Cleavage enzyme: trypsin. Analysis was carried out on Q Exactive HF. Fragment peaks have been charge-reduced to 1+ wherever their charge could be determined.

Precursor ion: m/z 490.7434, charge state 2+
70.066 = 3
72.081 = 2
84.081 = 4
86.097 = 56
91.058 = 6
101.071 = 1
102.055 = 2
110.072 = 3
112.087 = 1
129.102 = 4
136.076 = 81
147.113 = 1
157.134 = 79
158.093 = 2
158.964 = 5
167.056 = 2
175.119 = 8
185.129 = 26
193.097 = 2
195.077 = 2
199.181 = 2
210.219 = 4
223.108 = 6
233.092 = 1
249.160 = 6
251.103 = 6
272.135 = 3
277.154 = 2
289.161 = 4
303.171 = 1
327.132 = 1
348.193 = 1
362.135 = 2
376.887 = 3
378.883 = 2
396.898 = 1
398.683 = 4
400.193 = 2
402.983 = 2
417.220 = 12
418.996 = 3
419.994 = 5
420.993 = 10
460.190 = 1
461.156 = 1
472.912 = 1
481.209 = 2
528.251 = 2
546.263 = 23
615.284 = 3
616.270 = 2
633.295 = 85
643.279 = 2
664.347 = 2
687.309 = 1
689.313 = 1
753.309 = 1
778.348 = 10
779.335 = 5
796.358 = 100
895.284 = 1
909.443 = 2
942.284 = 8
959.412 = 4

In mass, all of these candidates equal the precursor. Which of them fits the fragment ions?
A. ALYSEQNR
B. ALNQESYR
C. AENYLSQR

A
Per candidate, the matched b and y ions number 10 for A, 5 for B and 2 for C.

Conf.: high
Annotation:
796.36: y6
633.30: y5
136.08: Y immonium
157.13: a2
86.10: L/I immonium
185.13: b2
546.26: y4
417.22: y3
778.35: y6-H2O
175.12: y1
251.10: int YS
223.11: int YS-CO
249.16: int LY-CO
779.34: y6-NH3
289.16: y2
398.68: y6++
272.14: y2-NH3
615.28: y5-H2O
400.19: y3-NH3
616.27: y5-NH3
277.15: int LY
528.25: y4-H2O
909.44: y7
158.09: y1-NH3
102.06: E immonium
112.09: R-NH3 immonium
348.19: b3
233.09: int YS-H2O
101.07: Q immonium